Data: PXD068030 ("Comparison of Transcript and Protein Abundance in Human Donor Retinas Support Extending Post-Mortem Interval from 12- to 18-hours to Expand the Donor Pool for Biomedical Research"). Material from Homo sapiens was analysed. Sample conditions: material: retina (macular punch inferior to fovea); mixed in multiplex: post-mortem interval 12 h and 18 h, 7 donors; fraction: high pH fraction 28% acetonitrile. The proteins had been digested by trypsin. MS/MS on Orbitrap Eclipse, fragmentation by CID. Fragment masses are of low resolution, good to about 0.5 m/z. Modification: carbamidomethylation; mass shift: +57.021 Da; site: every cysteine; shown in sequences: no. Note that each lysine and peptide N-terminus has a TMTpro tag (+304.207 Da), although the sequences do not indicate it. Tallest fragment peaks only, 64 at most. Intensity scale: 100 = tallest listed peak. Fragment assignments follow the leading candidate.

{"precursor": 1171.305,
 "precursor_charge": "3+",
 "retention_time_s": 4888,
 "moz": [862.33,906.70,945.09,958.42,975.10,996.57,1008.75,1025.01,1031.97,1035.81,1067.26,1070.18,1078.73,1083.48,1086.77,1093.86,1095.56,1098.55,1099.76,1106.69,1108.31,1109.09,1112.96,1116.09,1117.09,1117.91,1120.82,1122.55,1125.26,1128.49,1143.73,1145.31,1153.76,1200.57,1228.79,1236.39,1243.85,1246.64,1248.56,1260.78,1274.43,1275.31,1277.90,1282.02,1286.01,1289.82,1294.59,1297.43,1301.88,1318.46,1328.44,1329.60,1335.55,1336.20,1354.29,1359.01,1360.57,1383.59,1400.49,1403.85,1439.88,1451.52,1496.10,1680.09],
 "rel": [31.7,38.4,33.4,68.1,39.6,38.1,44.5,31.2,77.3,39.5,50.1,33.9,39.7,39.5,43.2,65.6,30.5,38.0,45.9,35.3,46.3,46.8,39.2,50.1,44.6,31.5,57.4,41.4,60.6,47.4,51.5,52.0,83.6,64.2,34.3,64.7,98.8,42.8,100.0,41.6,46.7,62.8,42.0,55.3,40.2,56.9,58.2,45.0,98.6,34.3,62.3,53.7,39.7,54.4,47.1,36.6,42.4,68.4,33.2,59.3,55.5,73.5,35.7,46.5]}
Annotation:
1008.75 → b13++
1093.86 → b15++
1275.31 → b18++
1383.59 → y10+
1403.85 → b20++
1496.10 → b22++
Top hit: KTEEAGDEIETFGLGVTYEQALAK, probability 90%
Calculated monoisotopic mass: 3510.8915 Da | Matched intensity: 10% | Backbone bonds with an ion: 6 of 23 | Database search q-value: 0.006